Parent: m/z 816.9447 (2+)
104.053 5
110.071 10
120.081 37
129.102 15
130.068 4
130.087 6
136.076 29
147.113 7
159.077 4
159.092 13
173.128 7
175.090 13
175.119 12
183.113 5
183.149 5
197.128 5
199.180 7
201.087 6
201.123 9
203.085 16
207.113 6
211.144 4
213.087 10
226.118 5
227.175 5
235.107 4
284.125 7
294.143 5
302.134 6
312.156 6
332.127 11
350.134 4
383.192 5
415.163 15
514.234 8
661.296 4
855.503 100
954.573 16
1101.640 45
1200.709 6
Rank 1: MAETVFVPLTVGGGVR
Certainty: fairly high, 90%
Also possible: none found
PTMs: none | Formula: C73H121N19O21S | Precursor error: +2.7 ppm | Share of listed intensity explained: 70% | Measured neutral mass: 1631.875 Da | Residues whose order the peaks leave open: M1-A2, P8-V15
Marked peaks: immonium M at 104.053, immonium F at 120.081, int(TV-CO) at 173.128, a2 at 175.090, y1 at 175.119, int(TV-H2O) at 183.113, int(PL-CO) at 183.149, int(VP) at 197.128, int(AE) at 201.087, int(TV) at 201.123, b2 at 203.085, int(PL) at 211.144, int(AET-H2O) at 284.125, int(AET) at 302.134, b3 at 332.127, b4-H2O at 415.163, b5-H2O at 514.234, b6-H2O at 661.296, y9 at 855.503, y10 at 954.573, y11 at 1101.640, y12 at 1200.709

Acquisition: Digest: trypsin. The spectra were recorded on Q Exactive. Processing: isotope clusters collapsed and converted to charge 1; other peaks left as measured.